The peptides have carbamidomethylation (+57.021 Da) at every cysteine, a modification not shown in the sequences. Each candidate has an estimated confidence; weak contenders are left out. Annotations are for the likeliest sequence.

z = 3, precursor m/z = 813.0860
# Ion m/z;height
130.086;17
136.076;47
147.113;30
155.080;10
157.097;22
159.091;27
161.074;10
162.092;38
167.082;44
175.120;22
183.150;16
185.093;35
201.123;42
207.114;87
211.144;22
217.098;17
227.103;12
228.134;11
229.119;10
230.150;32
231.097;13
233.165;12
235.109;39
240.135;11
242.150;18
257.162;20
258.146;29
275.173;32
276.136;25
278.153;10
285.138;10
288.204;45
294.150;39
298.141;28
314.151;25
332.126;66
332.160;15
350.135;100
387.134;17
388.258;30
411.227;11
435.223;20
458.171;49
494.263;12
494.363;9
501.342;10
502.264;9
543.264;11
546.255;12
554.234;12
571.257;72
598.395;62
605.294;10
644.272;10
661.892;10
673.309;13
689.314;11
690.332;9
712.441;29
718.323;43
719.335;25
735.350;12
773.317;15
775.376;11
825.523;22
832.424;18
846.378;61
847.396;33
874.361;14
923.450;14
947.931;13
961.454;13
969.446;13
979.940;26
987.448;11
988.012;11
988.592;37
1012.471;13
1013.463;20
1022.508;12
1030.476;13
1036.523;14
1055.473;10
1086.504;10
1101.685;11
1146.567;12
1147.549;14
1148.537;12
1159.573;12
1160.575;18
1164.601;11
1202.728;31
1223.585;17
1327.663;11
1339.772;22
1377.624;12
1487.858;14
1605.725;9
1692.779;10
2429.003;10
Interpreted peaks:
y1 +K	147.11
y2 +Q	275.17
y3 +L	388.26
y4 +L	501.34
y5 +P	598.40
y6 +N	712.44
y7 +L	825.52
y8 +Y	988.59
y9 +I	1101.69
y10 +T	1202.73
y11 +H	1339.77
y16(2+)	988.01
b2 +FS	235.11
b3 +D	350.14
y1-NH3	130.09
y2-H2O	257.16
y2-NH3	258.15
b2-H2O	217.10
b3-H2O	332.13
b5-H2O	546.26
a2	207.11
imm. Y	136.08
Assignment: FSDLTEEEFHTIYLNPLLQK (near certain)
Modified residues: none
Formula: C113H169N25O35
Precursor error: +6.1 ppm
Order not fixed by the main ion series: F1-S2, T5-F9

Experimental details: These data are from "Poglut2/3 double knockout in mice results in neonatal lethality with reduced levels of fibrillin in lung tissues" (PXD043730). The sample comes from Mus musculus. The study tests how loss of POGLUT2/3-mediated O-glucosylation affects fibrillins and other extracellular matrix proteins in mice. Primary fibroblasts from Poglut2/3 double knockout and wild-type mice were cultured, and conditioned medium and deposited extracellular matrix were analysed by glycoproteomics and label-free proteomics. Proteolysis was carried out with trypsin. The mass spectrometer used was Q Exactive, with HCD as the fragmentation method.